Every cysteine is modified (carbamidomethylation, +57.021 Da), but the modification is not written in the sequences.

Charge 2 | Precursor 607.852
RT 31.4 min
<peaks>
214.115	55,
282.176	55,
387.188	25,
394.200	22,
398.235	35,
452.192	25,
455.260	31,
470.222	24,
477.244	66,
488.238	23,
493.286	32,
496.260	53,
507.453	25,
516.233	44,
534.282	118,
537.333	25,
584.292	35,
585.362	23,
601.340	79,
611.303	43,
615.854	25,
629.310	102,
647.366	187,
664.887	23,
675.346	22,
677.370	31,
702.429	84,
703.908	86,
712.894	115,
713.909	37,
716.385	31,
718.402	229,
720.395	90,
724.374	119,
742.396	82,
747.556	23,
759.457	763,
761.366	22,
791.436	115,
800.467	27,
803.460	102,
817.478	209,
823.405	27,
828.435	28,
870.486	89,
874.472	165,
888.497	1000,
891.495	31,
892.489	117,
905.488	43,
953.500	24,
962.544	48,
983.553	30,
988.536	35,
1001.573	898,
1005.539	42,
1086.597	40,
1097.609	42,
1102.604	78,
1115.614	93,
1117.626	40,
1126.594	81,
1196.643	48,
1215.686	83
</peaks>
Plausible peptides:
  VNIEGTDILLK 99%
Modified residues: none
Calculated mass: 1213.6918 Da
From protein: Sterol-4-alpha-carboxylate 3-dehydrogenase ERG26, decarboxylating (PDIGIT_LOCUS4618, A0A9W4UA30)
Measured neutral mass: 1213.689 Da
Residues the ladder does not order: T6-K11
Ion assignments: 888.497: y8; 1001.573: y9; 759.457: y7; 1115.614: y10; 870.486: y8-H2O; 702.429: y6; 214.115: b2; 1097.609: y10-H2O

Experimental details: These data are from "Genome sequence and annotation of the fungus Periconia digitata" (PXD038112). Organism: Periconia digitata. The sample: strain: Y3 (CNCM I-4278); material: mycelium. Peptides were generated by digestion with trypsin. Measured on timsTOF Pro.